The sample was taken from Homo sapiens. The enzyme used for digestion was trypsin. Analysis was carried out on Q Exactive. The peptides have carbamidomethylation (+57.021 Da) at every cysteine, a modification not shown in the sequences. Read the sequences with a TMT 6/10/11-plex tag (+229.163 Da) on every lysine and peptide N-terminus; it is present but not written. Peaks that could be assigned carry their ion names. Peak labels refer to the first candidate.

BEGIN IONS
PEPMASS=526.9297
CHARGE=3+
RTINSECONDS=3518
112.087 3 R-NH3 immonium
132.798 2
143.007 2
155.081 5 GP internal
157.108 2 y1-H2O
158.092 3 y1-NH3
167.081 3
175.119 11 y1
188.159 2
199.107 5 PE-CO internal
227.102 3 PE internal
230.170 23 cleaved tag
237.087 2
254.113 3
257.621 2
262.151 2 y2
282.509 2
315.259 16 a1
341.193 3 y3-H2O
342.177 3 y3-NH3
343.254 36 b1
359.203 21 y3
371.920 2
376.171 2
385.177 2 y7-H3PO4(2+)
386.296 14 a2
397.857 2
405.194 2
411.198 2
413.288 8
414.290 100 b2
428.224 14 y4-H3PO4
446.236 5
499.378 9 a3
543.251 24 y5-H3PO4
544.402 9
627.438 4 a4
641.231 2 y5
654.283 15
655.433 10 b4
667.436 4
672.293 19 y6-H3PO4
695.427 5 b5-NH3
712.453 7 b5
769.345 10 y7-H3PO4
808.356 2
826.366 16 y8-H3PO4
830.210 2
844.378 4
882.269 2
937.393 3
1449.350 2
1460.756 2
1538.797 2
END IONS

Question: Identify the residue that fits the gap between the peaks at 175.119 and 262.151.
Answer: Difference 87.032, in line with serine (S) (residue mass 87.032).

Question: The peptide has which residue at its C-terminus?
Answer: Arginine, written R.

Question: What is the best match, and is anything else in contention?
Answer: LAIQGPEDS(ph)PSR
Reliability: 0.99
Runners-up: none

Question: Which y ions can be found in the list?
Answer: y1, y2, y3 and y5.

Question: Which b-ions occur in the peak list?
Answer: b1, b2, b4 and b5.

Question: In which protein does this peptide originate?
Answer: Myeloid leukemia factor 2 (MLF2, Q15773), residues 230 to 241.

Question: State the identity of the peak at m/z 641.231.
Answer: You are looking at y5 at m/z 641.231, which corresponds to the last 5 residues (DSPSR), charge 1+.